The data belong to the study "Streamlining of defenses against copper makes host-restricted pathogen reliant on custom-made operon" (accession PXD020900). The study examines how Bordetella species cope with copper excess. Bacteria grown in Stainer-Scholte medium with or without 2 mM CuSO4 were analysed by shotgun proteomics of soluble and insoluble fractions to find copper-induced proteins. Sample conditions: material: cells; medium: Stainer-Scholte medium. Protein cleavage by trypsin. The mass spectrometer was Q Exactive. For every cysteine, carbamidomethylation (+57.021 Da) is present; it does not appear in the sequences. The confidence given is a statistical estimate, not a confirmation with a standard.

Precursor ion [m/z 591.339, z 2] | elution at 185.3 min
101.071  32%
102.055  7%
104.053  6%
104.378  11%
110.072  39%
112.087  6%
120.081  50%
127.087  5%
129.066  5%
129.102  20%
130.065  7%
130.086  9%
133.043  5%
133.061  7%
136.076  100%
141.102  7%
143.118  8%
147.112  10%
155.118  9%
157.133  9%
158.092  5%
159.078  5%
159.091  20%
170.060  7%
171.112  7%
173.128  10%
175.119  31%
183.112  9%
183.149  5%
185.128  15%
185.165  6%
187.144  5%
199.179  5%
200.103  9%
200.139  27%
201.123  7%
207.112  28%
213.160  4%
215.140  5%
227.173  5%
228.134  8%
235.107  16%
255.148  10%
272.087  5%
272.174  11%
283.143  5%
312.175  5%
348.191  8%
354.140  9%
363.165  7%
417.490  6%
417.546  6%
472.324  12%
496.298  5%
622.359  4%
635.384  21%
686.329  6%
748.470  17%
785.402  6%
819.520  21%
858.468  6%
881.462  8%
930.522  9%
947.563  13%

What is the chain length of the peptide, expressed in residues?
A total of 10 residues.

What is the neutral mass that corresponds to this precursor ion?
With 1.00728 as the proton mass, (m/z − 1.00728) × 2 = 1180.663 Da.

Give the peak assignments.
175.119 y1 +R, 472.324 y4 +ALL, 635.384 y5 +Y, 748.470 y6 +L, 947.563 y8 +QA, 235.107 b2 +YA, 363.165 b3 +Q, 158.092 y1-NH3, 207.112 a2, 348.191 internal-ALY, 101.071 imm. Q, 112.087 imm. R-NH3, 136.076 imm. Y

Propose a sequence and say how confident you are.
YAQALYALLR
Probability correct: 0.99
Other candidates: n/a